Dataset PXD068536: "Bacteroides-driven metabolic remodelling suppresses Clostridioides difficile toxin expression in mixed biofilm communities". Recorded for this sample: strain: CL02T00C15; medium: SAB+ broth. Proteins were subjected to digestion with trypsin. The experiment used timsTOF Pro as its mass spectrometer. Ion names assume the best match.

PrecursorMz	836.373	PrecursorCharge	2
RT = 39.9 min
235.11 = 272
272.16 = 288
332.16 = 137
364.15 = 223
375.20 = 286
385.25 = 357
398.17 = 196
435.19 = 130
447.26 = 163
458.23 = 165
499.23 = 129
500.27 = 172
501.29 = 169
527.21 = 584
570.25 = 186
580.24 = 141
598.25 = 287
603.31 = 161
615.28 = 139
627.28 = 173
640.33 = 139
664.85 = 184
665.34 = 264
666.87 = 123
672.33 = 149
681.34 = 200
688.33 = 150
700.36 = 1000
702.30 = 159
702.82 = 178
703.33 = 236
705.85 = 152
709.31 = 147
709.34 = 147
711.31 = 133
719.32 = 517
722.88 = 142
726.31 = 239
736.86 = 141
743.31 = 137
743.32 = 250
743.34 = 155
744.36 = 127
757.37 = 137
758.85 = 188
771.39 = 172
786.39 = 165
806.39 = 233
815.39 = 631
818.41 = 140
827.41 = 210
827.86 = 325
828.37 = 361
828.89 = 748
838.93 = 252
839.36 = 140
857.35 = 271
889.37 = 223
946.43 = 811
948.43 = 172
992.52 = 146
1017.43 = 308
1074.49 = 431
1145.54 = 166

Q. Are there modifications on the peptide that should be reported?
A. No.

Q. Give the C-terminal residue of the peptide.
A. The residue is arginine (R).

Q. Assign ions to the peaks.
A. {"375.20": "y3", "603.31": "y5", "700.36": "y6", "815.39": "y7", "946.43": "y8", "1074.49": "y9", "1145.54": "y10", "719.32": "y12²⁺", "235.11": "b2", "398.17": "b3", "527.21": "b4", "598.25": "b5", "726.31": "b6", "857.35": "b7", "580.24": "b5-H2O", "570.25": "a5", "827.86": "prec-NH3²⁺", "364.15": "internal YEA"}

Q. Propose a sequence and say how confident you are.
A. SFYEAQMDPDIAER, 99%